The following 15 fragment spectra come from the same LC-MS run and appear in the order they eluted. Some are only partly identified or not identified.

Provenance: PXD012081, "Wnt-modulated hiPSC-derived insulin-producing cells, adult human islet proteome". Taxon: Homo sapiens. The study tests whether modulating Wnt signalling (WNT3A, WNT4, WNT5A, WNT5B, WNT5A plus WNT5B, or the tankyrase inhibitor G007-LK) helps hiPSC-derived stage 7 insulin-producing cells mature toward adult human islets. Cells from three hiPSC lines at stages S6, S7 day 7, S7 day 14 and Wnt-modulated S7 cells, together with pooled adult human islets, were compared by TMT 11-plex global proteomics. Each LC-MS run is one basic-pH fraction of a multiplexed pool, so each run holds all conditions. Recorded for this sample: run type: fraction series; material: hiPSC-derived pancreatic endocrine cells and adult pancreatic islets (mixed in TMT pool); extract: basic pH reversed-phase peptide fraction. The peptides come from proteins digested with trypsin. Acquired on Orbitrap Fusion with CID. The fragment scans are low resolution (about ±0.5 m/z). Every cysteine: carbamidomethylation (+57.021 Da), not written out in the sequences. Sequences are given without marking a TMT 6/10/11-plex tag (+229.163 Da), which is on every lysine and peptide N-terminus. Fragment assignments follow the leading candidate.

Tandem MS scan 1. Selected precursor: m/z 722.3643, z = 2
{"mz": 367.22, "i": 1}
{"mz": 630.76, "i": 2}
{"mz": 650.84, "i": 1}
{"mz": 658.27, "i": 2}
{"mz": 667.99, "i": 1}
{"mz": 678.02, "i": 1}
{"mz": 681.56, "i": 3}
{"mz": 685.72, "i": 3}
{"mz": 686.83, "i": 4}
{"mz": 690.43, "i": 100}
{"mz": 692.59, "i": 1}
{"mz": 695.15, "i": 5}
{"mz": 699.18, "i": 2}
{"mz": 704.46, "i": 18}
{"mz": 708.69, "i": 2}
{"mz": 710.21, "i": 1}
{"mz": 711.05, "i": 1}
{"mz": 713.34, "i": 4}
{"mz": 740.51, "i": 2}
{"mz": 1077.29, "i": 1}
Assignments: 695.15 (b4) | 713.34 (p-H2O++)
Matches:
1. HQAEM[Oxidation]ALNER [60%]
2. something else [40%]

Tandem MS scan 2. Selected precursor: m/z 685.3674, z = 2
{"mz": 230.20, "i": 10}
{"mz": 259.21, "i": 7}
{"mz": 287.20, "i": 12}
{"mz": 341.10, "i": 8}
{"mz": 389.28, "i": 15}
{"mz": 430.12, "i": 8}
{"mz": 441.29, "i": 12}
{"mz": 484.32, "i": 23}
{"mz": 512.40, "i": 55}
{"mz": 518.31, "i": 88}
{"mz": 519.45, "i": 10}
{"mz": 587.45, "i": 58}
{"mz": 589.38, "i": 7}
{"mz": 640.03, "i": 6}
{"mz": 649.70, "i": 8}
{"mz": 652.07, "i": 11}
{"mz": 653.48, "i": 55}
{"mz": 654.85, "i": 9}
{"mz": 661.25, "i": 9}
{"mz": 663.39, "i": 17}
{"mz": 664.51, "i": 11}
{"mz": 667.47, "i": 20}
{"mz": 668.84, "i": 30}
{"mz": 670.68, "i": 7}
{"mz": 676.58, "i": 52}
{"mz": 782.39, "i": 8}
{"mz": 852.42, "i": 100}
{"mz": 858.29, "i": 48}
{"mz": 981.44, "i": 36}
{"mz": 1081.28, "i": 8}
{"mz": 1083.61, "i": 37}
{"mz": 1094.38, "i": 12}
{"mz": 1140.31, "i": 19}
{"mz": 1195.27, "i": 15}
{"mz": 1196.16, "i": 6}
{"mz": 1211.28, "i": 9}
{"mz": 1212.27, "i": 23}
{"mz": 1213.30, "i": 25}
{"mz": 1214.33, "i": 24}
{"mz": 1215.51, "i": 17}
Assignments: 389.28 (y3) | 518.31 (y4) | 858.29 (y8) | 1083.61 (y11) | 287.20 (b1) | 441.29 (b3) | 512.40 (b4) | 852.42 (b8) | 981.44 (b9) | 484.32 (a4) | 676.58 (p-H2O++) | 519.45 (y4 13C)
Matches:
1. GPGAPAGDELTR [99%]
Chemical formula: C55[13C]4H97N16[15N]O20 | Monoisotopic mass: 1368.7200 Da | Bond coverage: 5 of 11

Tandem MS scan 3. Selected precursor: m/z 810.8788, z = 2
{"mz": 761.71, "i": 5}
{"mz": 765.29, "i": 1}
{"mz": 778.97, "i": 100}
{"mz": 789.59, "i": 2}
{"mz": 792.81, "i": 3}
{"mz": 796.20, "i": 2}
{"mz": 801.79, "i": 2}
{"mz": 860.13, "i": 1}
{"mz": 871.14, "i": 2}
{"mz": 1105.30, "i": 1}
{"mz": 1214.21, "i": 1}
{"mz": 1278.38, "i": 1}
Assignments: 1105.30 (b9)
Matches:
1. LGCGGSPCSPM[Oxidation]PR [90%]
Chemical formula: C62[13C]4H110N19[15N]O21S3 | Monoisotopic mass: 1619.7421 Da | Bond coverage: 1 of 12

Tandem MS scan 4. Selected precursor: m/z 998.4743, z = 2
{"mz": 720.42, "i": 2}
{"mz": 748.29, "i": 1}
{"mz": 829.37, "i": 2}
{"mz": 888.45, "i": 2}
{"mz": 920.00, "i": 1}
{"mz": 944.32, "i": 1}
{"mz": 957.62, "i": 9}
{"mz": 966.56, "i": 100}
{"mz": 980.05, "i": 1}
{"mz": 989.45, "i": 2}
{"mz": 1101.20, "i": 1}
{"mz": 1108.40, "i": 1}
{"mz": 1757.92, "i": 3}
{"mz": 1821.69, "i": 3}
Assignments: 829.37 (y9) | 748.29 (b5) | 1821.69 (b17) | 989.45 (p-H2O++)
Matches:
1. GEQGFM[Oxidation]GNTGPTGAVGDR [60%]
2. something else [40%]

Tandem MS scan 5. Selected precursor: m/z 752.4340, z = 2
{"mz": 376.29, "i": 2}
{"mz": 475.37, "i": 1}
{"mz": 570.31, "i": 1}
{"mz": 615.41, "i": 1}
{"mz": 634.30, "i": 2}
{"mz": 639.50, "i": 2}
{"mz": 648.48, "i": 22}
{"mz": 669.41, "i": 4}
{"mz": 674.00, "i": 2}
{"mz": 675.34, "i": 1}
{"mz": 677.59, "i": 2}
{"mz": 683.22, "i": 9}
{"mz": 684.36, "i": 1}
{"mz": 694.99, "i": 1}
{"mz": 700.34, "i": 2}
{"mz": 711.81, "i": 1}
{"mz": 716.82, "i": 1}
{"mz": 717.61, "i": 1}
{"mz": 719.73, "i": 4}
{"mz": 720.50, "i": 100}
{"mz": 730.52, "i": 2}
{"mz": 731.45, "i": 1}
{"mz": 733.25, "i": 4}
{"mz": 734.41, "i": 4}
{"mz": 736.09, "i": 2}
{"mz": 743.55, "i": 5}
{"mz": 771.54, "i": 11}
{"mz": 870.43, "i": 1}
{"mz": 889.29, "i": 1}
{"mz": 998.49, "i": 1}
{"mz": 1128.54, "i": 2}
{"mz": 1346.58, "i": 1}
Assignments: 376.29 (y1) | 771.54 (y5) | 733.25 (b4) | 1128.54 (b8) | 743.55 (p-H2O++)
Matches:
1. M[Oxidation]EQVPAQVK [90%]
Chemical formula: C60[13C]8H116N14[15N]2O19S | Monoisotopic mass: 1502.8532 Da | Bond coverage: 2 of 8

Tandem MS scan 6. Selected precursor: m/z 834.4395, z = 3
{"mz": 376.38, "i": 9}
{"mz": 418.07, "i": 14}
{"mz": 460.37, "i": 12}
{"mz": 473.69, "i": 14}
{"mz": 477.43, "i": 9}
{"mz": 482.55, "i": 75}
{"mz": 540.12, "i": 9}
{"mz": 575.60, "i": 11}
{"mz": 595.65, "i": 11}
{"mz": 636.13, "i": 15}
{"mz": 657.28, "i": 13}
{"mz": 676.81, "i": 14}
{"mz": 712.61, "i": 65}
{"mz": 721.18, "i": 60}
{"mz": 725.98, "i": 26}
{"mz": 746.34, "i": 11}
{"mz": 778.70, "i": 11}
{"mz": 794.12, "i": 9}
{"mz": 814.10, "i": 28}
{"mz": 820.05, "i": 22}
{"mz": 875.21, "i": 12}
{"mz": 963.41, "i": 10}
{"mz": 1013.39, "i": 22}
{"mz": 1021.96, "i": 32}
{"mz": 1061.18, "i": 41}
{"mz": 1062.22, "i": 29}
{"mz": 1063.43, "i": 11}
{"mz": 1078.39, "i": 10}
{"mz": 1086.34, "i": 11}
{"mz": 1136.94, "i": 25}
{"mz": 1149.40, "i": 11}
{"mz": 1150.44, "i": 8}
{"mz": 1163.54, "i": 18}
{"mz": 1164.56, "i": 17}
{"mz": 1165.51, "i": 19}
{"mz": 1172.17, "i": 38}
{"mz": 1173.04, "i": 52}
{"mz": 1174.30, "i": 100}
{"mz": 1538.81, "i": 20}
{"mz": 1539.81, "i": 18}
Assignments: 963.41 (y4) | 482.55 (y4++) | 1078.39 (y5) | 1149.40 (y6) | 721.18 (y8++) | 778.70 (y9++) | 814.10 (y10++) | 1021.96 (y14++) | 1086.34 (y15++) | 746.34 (b5) | 875.21 (b6) | 1061.18 (b8) | 595.65 (b9++) | 676.81 (b10++) | 712.61 (b11++) | 1062.22 (b8 13C) | 1150.44 (y6 13C)
Matches:
1. TEGTQEADQYADEKTK [99%]
Chemical formula: C98[13C]12H176N23[15N]3O39 | Monoisotopic mass: 2500.2902 Da | Bond coverage: 10 of 15

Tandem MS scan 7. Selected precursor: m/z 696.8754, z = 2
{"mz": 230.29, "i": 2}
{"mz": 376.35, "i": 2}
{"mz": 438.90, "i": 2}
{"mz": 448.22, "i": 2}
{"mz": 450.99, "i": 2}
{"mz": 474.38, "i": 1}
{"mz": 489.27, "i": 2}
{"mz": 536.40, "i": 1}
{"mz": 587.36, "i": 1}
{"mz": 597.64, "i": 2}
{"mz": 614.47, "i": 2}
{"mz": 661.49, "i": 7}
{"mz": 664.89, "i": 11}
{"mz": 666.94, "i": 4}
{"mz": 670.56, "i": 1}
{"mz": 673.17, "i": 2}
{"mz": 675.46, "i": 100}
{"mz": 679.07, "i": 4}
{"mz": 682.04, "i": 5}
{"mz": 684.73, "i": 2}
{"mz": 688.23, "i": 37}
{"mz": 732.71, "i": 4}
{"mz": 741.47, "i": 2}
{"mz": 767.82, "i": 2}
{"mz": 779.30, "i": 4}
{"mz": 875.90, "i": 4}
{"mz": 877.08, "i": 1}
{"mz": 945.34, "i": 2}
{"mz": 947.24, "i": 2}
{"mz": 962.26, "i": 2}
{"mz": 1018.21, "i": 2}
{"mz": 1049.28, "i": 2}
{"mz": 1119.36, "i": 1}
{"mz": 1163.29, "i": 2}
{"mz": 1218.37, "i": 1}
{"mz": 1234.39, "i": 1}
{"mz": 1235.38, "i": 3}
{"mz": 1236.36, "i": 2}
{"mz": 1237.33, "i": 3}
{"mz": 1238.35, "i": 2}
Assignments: 614.47 (y6) | 1049.28 (y10) | 664.89 (b4) | 779.30 (b5) | 945.34 (y9-NH3) | 688.23 (p-H2O++)
Matches:
1. NSSFNPAALSR [99%]
Chemical formula: C57[13C]4H98N17[15N]O19 | Monoisotopic mass: 1391.7360 Da | Bond coverage: 3 of 10

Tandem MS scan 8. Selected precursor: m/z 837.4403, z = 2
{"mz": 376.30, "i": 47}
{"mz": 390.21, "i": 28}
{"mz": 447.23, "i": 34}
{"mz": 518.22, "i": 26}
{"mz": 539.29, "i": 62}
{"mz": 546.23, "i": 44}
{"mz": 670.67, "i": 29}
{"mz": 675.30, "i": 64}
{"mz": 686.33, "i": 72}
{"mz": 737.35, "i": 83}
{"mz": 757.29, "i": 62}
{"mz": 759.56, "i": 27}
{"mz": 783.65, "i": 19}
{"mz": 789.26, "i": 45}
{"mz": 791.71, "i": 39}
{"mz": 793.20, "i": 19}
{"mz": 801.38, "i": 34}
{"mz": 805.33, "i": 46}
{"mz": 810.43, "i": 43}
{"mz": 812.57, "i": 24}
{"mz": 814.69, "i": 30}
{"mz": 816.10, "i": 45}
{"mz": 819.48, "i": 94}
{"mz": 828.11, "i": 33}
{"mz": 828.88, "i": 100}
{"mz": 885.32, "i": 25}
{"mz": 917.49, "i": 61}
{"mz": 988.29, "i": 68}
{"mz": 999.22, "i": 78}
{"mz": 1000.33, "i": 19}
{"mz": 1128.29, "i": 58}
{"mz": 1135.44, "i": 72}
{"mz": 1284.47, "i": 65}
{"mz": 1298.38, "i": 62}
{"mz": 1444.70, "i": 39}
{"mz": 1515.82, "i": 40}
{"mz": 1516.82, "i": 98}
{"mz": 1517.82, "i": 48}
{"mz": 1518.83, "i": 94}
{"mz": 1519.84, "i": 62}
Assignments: 376.30 (y1) | 539.29 (y2) | 686.33 (y3) | 757.29 (y4) | 885.32 (y5) | 999.22 (y6) | 1128.29 (y7) | 1284.47 (y9) | 390.21 (b1) | 447.23 (b2) | 546.23 (b3) | 675.30 (b4) | 789.26 (b5) | 917.49 (b6) | 988.29 (b7) | 1135.44 (b8) | 1298.38 (b9) | 518.22 (a3) | 828.11 (p-H2O++) | 1000.33 (y6 13C)
Matches:
1. CGVENQAFYK [99%]
Chemical formula: C69[13C]8H118N16[15N]2O21S | Monoisotopic mass: 1672.8649 Da | Bond coverage: 9 of 9

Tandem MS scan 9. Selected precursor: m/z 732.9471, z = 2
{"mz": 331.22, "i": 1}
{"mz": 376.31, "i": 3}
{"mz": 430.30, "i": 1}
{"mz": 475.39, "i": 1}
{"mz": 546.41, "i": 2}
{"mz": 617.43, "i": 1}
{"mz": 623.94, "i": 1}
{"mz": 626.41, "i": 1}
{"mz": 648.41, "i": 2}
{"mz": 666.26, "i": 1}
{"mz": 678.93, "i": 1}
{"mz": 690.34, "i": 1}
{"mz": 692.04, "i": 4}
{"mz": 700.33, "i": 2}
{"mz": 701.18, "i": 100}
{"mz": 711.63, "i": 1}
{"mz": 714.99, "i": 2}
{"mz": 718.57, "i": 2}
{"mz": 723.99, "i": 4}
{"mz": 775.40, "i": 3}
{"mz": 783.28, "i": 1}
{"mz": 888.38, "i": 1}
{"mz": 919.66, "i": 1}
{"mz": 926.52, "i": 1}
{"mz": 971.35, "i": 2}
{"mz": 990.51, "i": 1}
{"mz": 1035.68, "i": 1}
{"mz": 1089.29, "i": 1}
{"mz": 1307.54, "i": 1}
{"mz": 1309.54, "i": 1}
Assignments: 376.31 (y1) | 775.40 (y6) | 700.33 (y5-H2O) | 723.99 (p-H2O++)
Matches:
1. TVM[Oxidation]LGTAAVK [99%]
Chemical formula: C59[13C]8H119N13[15N]2O18S | Monoisotopic mass: 1463.8787 Da | Bond coverage: 2 of 9

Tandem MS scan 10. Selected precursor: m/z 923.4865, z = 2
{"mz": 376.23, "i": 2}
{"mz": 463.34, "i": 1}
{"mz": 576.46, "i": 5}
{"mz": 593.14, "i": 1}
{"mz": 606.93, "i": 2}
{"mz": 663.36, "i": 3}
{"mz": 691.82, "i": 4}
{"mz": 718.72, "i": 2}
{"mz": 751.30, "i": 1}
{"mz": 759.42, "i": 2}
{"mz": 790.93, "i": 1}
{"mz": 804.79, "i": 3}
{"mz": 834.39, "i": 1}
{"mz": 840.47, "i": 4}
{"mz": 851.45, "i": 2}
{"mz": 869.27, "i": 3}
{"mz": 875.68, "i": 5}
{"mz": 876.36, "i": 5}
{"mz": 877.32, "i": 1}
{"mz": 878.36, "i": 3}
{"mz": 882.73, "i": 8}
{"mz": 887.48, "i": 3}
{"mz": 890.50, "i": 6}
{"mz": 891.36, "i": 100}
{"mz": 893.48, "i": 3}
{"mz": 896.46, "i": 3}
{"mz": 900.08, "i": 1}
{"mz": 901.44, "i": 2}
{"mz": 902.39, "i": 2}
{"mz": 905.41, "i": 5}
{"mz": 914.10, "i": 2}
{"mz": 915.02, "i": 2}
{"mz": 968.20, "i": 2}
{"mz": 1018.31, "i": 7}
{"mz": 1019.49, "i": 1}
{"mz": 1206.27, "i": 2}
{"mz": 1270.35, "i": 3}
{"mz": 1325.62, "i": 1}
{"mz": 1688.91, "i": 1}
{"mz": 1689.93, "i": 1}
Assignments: 376.23 (y1) | 463.34 (y2) | 576.46 (y3) | 878.36 (b6) | 1270.35 (b9)
Matches:
1. GTM[Oxidation]TEIYNDLSK [90%]
Chemical formula: C74[13C]8H134N16[15N]2O27S | Monoisotopic mass: 1844.9596 Da | Bond coverage: 4 of 11

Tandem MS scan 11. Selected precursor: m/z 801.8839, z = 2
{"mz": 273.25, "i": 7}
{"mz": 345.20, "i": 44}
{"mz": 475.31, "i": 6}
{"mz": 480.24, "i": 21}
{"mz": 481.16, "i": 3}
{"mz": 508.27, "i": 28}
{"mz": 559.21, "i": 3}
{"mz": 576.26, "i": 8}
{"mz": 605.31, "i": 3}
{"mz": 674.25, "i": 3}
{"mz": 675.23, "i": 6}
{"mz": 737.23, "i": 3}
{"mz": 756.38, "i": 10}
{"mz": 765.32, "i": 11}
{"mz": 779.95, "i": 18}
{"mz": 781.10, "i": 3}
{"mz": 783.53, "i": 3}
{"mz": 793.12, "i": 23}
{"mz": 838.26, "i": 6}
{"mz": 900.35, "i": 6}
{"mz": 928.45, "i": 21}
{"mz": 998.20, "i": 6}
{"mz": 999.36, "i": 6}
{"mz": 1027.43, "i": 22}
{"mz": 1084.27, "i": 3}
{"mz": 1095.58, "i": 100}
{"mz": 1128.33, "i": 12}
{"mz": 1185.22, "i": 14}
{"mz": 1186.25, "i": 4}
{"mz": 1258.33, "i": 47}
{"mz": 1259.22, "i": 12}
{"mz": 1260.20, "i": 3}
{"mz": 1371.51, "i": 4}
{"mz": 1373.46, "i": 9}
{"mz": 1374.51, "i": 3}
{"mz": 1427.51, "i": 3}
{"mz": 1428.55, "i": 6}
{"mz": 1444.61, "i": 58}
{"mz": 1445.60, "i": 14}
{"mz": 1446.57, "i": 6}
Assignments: 475.31 (y4) | 576.26 (y5) | 675.23 (y6) | 838.26 (y7) | 1095.58 (y9) | 1258.33 (y10) | 345.20 (b1) | 508.27 (b2) | 605.31 (b3) | 765.32 (b4) | 928.45 (b5) | 1027.43 (b6) | 1128.33 (b7) | 1185.22 (b8) | 1371.51 (b9) | 1428.55 (b10) | 559.21 (y5-NH3) | 480.24 (a2) | 737.23 (a4) | 900.35 (a5) | 793.12 (p-H2O++) | 1186.25 (b8 13C) | 1259.22 (y10 13C)
Matches:
1. DYPCYVTGWGR [99%]
Chemical formula: C70[13C]4H104N17[15N]O20S | Monoisotopic mass: 1601.7500 Da | Bond coverage: 10 of 10

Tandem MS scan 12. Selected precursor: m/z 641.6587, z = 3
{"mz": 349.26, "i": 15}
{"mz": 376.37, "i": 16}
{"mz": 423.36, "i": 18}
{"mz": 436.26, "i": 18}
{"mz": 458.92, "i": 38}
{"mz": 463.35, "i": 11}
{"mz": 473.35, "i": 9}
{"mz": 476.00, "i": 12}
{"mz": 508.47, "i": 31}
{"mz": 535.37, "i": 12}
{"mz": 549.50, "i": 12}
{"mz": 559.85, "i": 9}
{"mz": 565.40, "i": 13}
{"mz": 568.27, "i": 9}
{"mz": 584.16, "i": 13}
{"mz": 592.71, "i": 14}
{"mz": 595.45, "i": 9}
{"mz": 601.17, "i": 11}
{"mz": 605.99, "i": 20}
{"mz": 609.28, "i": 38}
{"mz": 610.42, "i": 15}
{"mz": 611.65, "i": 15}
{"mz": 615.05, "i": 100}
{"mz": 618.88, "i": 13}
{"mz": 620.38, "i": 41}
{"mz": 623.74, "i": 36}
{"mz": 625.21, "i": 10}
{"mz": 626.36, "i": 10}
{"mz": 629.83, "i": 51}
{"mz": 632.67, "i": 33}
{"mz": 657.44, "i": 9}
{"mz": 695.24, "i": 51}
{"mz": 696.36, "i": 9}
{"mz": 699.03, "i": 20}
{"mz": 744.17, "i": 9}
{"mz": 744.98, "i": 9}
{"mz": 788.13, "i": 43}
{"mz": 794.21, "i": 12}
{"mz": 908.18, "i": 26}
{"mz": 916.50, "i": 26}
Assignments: 349.26 (y3) | 436.26 (y4) | 535.37 (y5) | 695.24 (y6) | 794.21 (y7) | 568.27 (y11++) | 916.50 (b7) | 458.92 (b7++) | 508.47 (b8++) | 565.40 (b9++) | 615.05 (b10++) | 788.13 (b13++) | 605.99 (b10-H2O++) | 696.36 (y6 13C)
Matches:
1. LCEGVGAVNVCVSSSR [99%]
Chemical formula: C75[13C]4H136N23[15N]O27S2 | Monoisotopic mass: 1921.9553 Da | Bond coverage: 8 of 15

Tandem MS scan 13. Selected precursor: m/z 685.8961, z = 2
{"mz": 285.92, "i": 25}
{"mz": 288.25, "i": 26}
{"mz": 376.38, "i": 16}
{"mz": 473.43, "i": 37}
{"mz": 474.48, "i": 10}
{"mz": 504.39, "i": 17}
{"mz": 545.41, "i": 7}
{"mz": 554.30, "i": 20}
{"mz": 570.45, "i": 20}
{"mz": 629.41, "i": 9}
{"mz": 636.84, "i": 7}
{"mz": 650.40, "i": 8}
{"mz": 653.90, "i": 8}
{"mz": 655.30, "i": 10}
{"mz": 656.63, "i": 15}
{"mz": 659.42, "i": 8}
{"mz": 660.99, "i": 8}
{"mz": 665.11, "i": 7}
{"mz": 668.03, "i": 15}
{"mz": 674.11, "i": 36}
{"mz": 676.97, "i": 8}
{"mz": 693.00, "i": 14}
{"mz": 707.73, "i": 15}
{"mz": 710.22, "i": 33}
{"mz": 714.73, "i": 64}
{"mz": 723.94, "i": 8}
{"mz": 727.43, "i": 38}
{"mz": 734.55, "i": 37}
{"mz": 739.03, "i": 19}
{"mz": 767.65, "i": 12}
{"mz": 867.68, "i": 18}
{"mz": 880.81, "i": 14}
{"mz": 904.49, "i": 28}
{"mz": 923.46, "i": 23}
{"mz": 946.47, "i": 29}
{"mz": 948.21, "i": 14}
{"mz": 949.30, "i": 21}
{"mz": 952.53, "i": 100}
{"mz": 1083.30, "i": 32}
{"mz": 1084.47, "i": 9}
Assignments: 288.25 (y2) | 504.39 (y4) | 655.30 (b4) | 867.68 (b6) | 734.55 (b5-H2O) | 676.97 (p-H2O++)
Matches:
1. LLQAPDTDLR [85%]
2. something else [15%]
Chemical formula: C57[13C]4H104N15[15N]O19 | Monoisotopic mass: 1369.7768 Da | Bond coverage: 3 of 9

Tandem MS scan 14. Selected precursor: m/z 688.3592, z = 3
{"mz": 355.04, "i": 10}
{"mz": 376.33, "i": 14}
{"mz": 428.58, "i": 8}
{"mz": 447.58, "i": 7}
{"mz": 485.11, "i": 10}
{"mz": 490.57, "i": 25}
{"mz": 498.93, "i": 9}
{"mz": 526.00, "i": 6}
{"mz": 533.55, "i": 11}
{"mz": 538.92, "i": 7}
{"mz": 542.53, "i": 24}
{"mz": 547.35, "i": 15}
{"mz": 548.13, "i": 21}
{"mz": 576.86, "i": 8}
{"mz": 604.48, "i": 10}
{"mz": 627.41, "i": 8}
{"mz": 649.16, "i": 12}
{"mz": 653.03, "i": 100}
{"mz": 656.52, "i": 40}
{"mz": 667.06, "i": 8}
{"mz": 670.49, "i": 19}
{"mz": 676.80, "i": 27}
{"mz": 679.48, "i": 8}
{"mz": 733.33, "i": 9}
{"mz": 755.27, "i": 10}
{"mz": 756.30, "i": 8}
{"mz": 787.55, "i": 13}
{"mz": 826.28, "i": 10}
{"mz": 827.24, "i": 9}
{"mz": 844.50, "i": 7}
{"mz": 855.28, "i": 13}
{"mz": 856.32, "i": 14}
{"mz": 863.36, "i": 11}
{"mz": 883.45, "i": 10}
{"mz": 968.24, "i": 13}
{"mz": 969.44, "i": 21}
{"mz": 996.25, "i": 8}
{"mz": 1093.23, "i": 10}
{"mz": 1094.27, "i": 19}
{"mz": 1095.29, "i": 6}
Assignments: 376.33 (y1) | 490.57 (y2) | 733.33 (y4) | 447.58 (y5++) | 883.45 (b6) | 498.93 (b7++) | 787.55 (b12++) | 844.50 (b13++) | 533.55 (b8-H2O++) | 576.86 (b9-H2O++) | 542.53 (b3 or b8++)
Matches:
1. AIQPDELSSCGWNK [99%]
Chemical formula: C84[13C]8H145N21[15N]2O28S | Monoisotopic mass: 2062.0559 Da | Bond coverage: 6 of 13

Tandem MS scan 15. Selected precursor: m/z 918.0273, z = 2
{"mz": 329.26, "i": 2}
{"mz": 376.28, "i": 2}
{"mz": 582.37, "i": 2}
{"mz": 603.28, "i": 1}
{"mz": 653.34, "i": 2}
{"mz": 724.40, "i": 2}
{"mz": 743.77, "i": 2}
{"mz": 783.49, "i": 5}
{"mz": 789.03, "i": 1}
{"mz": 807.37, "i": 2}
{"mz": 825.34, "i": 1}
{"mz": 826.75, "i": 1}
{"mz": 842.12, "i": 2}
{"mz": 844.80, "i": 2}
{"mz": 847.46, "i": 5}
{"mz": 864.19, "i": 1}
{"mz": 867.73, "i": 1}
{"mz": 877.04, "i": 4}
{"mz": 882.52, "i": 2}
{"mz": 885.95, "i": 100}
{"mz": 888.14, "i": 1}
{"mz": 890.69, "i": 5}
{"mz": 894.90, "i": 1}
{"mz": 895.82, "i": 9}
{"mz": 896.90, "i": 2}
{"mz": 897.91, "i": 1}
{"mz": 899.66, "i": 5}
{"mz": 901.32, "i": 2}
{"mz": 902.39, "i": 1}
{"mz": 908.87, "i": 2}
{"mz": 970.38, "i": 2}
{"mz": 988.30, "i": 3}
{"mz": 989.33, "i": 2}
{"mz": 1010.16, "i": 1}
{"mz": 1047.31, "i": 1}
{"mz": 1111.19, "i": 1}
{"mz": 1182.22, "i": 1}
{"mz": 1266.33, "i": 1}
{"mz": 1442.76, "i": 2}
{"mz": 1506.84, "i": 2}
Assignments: 376.28 (y1) | 847.46 (y5) | 1506.84 (y12) | 724.40 (b6) | 908.87 (p-H2O++)
Matches:
1. VGPVAATYPM[Oxidation]LNK [90%]
Chemical formula: C78[13C]8H141N17[15N]2O22S | Monoisotopic mass: 1834.0428 Da | Bond coverage: 4 of 12